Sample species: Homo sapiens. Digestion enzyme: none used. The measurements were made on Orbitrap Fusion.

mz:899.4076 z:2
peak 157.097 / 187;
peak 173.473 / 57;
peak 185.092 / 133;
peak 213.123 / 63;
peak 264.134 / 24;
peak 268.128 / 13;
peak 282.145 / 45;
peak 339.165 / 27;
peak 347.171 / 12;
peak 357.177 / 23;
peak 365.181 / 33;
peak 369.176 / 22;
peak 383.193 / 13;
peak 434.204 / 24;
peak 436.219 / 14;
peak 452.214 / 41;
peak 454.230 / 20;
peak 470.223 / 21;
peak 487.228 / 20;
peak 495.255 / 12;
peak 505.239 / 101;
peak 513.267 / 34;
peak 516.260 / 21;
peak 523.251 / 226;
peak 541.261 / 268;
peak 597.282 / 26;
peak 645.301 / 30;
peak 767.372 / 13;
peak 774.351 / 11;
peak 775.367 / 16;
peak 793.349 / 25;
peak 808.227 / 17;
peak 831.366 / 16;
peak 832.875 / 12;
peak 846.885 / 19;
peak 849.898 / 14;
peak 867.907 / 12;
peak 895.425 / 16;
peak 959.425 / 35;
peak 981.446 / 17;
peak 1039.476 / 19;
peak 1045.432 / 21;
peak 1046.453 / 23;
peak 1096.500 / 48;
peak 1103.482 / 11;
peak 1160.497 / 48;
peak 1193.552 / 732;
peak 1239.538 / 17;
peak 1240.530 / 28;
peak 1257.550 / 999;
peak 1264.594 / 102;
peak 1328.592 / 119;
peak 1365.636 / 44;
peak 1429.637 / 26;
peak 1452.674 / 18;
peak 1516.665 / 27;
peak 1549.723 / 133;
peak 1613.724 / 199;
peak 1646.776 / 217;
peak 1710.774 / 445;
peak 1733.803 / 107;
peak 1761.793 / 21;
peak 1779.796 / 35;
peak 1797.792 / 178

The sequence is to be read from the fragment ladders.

A precursor at m/z 899.4076 with charge 2+ means a neutral mass of 1796.801 Da.

Here is the y series, read from the C-terminus and starting from water plus a proton (19.018):
y2 213.123: +194.105 = maybe P + P
y4 516.260: +303.137 = possibly M(+15.99) + R
y5 645.301: +129.041 = E
y6 774.351: +129.050 = E
y7 831.366: +57.015 = G
y? 959.425: +128.059 = possibly Q, or A + G
y? 1046.453: +87.028 = S
y? 1103.482: +57.029 = G
y? 1160.497: +57.015 = G
y? 1257.550: +97.053 = P
y? 1328.592: +71.042 = A
y? 1429.637: +101.045 = T
y? 1516.665: +87.028 = S
y? 1613.724: +97.059 = P
y? 1710.774: +97.050 = P
Last y ion to MH+: 87.03 = S

b ladder from the N-terminus, baseline proton = 1.007:
b2 185.092: +184.085 = possibly P + S
b3 282.145: +97.053 = P
b4 369.176: +87.031 = S
b5 470.223: +101.047 = T
b6 541.261: +71.038 = A

Sequence with mass gaps: SPPSTAPGGS[128.059 Da]GEE[303.137 Da][194.105 Da].

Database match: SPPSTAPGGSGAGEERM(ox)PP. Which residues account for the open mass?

128.059: GA, 128.059 by calculation
303.137: RM(ox), 303.137 by calculation
194.105: PP, 194.106 by calculation
Total: 1796.800 Da calculated, 1796.801 Da from the precursor.

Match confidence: 99%
Fragment ions: 213.123 [y2], 516.260 [y4], 645.301 [y5], 774.351 [y6], 831.366 [y7], 959.425 [y9], 1046.453 [y10], 1103.482 [y11], 1160.497 [y12], 1257.550 [y13], 1328.592 [y14], 1429.637 [y15], 1516.665 [y16], 1613.724 [y17], 1710.774 [y18], 185.092 [b2], 282.145 [b3], 369.176 [b4], 470.223 [b5], 541.261 [b6], 793.349 [b17^2], 767.372 [y7-CH4SO], 895.425 [y9-CH4SO], 1039.476 [y11-CH4SO], 1096.500 [y12-CH4SO], 1193.552 [y13-CH4SO], 1239.538 [y13-H2O], 1240.530 [y13-NH3], 1264.594 [y14-CH4SO], 1365.636 [y15-CH4SO], 1452.674 [y16-CH4SO], 1549.723 [y17-CH4SO], 1646.776 [y18-CH4SO], 846.885 [y18-H2O^2], 264.134 [b3-H2O], 452.214 [b5-H2O], 523.251 [b6-H2O], 832.875 [b18-H2O^2], 157.097 [a2], 513.267 [a6], 357.177 [int(PSTA)], 383.193 [int(PPST)], 454.230 [int(PPSTA)]